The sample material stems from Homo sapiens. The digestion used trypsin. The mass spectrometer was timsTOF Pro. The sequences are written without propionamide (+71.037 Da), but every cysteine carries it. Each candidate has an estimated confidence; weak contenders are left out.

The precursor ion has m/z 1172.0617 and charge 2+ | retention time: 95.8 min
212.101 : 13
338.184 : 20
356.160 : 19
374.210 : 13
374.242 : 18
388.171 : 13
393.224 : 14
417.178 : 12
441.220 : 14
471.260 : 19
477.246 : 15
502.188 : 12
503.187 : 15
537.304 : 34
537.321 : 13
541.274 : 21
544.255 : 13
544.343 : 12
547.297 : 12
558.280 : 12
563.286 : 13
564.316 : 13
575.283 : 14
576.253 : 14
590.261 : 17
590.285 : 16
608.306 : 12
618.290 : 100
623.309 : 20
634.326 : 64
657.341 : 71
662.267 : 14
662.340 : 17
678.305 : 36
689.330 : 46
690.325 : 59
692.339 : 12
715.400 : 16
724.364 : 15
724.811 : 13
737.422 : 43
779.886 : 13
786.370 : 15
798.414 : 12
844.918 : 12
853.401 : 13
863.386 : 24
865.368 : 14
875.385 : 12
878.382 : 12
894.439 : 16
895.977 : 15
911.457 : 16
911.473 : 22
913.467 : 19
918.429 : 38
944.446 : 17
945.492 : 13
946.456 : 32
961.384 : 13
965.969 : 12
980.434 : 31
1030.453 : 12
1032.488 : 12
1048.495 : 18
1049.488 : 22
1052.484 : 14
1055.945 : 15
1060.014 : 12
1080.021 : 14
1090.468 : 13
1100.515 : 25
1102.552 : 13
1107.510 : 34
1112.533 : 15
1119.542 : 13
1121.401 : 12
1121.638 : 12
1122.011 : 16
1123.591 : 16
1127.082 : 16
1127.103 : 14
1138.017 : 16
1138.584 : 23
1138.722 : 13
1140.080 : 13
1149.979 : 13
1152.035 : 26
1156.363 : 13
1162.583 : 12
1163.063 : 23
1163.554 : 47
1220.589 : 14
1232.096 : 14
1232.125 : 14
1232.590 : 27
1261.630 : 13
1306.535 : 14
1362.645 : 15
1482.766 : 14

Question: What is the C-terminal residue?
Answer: K, lysine.

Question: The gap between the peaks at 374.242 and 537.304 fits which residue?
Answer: The match is tyrosine (Y): gap 163.062, residue mass 163.063.

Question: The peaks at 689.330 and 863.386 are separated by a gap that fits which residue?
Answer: Here the gap is 174.056, a match for cysteine (C) with propionamide with its residue mass of 174.046.

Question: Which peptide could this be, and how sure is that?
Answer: PSGNYVACGGLDNICSIYNLK
Chance of being right: 99%
Alternatives: none found

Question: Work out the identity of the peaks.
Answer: b6 618.290, precursor-NH3 2+ 1163.554, b7 689.330, y6 737.422, y4 537.304, b8 863.386, y9 1138.584, precursor-H2O 2+ 1163.063, y7 911.473, b4 356.160, y3 374.242, y7-NH3 894.439, y19 2+ 1080.021, b5-NH3 502.188

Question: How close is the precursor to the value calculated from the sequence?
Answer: Using the theoretical m/z of 1172.0590, one obtains an error of +2.3 ppm.

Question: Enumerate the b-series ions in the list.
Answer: b4, b6, b7 and b8.

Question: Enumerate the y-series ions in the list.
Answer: y3, y4, y6, y7, y9 and y19.

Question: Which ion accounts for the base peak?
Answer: m/z 618.290 is labelled b6, which refers to the first 6 residues (PSGNYV), charge 1+.